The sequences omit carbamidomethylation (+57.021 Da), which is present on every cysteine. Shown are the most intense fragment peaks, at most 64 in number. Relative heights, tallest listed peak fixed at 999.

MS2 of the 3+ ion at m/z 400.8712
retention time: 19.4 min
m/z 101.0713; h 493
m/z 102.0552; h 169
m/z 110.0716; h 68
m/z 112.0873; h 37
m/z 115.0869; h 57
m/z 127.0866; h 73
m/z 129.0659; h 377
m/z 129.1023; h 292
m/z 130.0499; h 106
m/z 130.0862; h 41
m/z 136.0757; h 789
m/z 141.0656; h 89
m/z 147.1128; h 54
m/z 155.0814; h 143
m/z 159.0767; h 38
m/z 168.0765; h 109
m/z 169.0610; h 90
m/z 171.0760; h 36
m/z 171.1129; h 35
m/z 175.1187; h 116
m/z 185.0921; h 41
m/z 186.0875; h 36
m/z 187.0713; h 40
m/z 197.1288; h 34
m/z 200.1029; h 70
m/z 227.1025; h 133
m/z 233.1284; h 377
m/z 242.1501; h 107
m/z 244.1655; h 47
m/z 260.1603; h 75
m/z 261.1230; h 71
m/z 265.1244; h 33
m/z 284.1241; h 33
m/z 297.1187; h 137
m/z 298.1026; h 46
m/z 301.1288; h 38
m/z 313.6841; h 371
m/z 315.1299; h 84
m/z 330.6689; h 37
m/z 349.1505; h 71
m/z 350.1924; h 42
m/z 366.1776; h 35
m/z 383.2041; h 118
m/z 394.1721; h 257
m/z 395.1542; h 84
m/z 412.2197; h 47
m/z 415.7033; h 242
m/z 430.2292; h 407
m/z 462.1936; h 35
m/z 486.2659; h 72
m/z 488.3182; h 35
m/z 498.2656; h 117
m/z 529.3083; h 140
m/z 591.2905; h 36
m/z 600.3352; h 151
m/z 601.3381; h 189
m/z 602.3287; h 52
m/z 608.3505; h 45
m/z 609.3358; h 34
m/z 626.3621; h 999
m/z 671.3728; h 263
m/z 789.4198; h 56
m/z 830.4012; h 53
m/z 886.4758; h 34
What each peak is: 147.1128: y1 +K; 244.1655: y2 +P; 529.3083: y4 +ER; 626.3621: y5 +P; 313.6841: y5²⁺; 789.4198: y6 +Y; 886.4758: y7 +P; 186.0875: b2 +QG; 315.1299: b3 +E; 129.1023: y1-H2O; 130.0862: y1-NH3; 608.3505: y5-H2O; 609.3358: y5-NH3; 168.0765: b2-H2O; 169.0610: b2-NH3; 297.1187: b3-H2O; 298.1026: b3-NH3; 394.1721: b4-H2O; 395.1542: b4-NH3; 101.0713: a1; 159.0767: internal GE-CO; 187.0713: internal GE; 227.1025: internal EP; 233.1284: internal PY-CO; 261.1230: internal PY; 284.1241: internal GEP; 383.2041: internal PER; 102.0552: immonium E; 112.0873: immonium R-NH3; 136.0757: immonium Y
Sequences that fit: {"QGEPYPERPK": "99%"}
Modified residues: none; Error: -1.4 ppm; Bond coverage: 7 of 9; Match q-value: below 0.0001; From protein: Centrosomal protein of 170 kDa protein B (CEP170B, Q9Y4F5); Residues: 187-196; Species: Homo sapiens

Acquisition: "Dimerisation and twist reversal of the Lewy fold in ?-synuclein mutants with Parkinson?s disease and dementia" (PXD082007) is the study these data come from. In terms of species, the sample is from Homo sapiens. Recorded for this sample: material: brain; extract: sarkosyl-insoluble fraction; clinical group: Parkinson's disease; method: label-free LC-MS/MS, Q Exactive Plus. Cleavage enzyme: trypsin. The fragmentation method was HCD.